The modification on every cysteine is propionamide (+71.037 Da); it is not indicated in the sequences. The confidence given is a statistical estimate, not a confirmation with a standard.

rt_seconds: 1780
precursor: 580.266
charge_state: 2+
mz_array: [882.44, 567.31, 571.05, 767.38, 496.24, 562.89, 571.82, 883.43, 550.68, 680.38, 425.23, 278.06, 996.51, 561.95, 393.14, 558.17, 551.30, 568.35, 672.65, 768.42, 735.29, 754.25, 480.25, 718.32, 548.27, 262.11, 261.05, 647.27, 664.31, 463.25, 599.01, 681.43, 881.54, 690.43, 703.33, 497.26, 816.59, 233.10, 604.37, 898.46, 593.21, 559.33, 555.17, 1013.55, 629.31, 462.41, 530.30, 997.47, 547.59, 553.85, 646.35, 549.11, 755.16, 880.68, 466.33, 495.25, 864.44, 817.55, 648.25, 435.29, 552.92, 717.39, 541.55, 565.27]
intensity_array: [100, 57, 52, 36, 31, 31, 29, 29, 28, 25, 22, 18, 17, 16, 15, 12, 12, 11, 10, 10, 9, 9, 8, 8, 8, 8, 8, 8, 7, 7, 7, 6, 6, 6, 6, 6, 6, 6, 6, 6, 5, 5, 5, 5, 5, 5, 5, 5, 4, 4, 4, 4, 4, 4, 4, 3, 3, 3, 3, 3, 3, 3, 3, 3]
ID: YNDSLAAYDK [secure]
Modifications: none | Chemical formula: C51H74N12O19 | Calculated mass: 1158.5193 Da | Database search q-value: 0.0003 | Residues whose order the peaks leave open: none
Peaks accounted for: y8 = 882.44, y5 = 567.31, p-H2O++ = 571.05, y7 = 767.38, y4 = 496.24, y8 isotope = 883.43, y6 = 680.38, y3 = 425.23, b2 = 278.06, y9 = 996.51, b3 = 393.14, y5 isotope = 568.35, y7 isotope = 768.42, b7 = 735.29, b4 = 480.25, b7-NH3 = 718.32, y2 = 262.11, b2-NH3 = 261.05, b6-NH3 = 647.27, b6 = 664.31, b4-NH3 = 463.25, y6 isotope = 681.43, y4 isotope = 497.26, b8 = 898.46, b5 = 593.21, b9 = 1013.55, y9 isotope = 997.47, b6-H2O = 646.35, y8-H2O = 864.44, b6-NH3 isotope = 648.25, b7-H2O = 717.39, a5 = 565.27

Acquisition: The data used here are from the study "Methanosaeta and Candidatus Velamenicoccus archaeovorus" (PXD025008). Sample conditions: run type: fraction series; organism: Methanosaeta and Candidatus Velamenicoccus archaeovorus (enrichment culture); material: cells; medium: methanogenic medium with limonene as carbon source; fraction: gel slice 02. The protein sample was treated with trypsin for digestion. Instrument: LTQ Orbitrap Velos, CID. The fragment scans are low resolution (about ±0.5 m/z).